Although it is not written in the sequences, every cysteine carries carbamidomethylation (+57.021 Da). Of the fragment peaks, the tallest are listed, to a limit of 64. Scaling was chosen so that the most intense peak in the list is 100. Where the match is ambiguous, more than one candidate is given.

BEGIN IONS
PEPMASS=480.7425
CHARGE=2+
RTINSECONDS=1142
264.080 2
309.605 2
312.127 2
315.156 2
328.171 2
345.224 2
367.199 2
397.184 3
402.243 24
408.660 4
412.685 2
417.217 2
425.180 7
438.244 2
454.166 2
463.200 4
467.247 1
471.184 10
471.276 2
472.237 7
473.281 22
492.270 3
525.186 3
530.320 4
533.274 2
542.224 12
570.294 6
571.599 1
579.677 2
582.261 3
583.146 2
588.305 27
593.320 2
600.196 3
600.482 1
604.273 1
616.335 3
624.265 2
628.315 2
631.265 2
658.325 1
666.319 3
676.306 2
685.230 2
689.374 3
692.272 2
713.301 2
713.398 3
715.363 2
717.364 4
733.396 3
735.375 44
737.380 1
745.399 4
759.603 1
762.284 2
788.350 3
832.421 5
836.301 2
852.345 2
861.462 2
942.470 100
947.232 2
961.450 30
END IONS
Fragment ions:
y3 +LGR: 345.224
y4 +G: 402.243
y5 +A: 473.281
y6 +D: 588.305
y7 +F: 735.375
y8 +P: 832.421
y6-H2O: 570.294
y7-H2O: 717.364
b4-NH3: 471.184
b5-NH3: 542.224
precursor-NH3^2+: 472.237
Putative IDs: {"QPFDAGLGR": "99%"}
Modifications: none | Calculated mass: 959.4825 Da | Precursor error: -12.5 ppm | Intensity explained: 40% | Backbone bonds with an ion: 6 of 8 | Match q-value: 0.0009 | Species: Periconia digitata

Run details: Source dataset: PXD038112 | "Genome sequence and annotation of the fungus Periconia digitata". The sample was taken from Periconia digitata. Sample conditions: strain: Y3 (CNCM I-4278); material: mycelium. Digest: trypsin. The instrument used was timsTOF Pro.